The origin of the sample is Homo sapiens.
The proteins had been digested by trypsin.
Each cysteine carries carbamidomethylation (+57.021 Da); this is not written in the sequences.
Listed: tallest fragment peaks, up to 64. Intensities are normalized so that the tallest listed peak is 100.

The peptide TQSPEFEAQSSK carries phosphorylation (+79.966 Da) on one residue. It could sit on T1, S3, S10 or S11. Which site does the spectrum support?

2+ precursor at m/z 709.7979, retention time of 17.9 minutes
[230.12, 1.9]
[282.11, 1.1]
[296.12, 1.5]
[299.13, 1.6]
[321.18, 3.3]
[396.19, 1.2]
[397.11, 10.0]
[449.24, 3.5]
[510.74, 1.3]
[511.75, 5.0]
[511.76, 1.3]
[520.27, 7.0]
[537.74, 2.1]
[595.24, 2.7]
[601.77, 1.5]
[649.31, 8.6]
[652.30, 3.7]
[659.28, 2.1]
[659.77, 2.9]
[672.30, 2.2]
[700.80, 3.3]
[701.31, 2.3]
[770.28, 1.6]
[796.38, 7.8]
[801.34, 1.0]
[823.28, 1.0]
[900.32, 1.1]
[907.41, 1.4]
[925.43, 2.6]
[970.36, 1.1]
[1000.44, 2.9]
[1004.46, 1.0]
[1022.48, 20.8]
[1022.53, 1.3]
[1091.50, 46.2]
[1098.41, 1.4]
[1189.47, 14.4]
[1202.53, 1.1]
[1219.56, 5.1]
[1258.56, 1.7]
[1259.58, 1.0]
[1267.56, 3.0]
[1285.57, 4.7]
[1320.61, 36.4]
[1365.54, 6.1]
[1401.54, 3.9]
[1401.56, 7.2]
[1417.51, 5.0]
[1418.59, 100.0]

So it is S3: TQS[Phospho]PEFEAQSSK. Fits S3, not T1: y10(2+) at 595.24, y11(2+) at 659.28 and y10 at 1189.47. Ion evidence (b3 at 397.11, y6 at 649.31 and y9 at 1022.48) fits S3, not S10. The assignment to S3 agrees with b3 at 397.11, y6 at 649.31 and y9 at 1022.48, while the assignment to S11 does not.

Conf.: secure, 99%
Identified fragments:
b2	230.12
b3-98	299.13
y3	321.18
b4-98	396.19
b3	397.11
y4	449.24
y9(2+)	511.75
y5	520.27
y10(2+)	595.24
y6	649.31
y11(2+)	659.28
b6-98	672.30
precursor-18(2+)	700.80
b6	770.28
y7	796.38
b7-98	801.34
y8-18	907.41
y8	925.43
b8	970.36
b9-98	1000.44
y9-18	1004.46
y9	1022.48
y10-98	1091.50
b9	1098.41
y10	1189.47
y11-98	1219.56
precursor	1418.59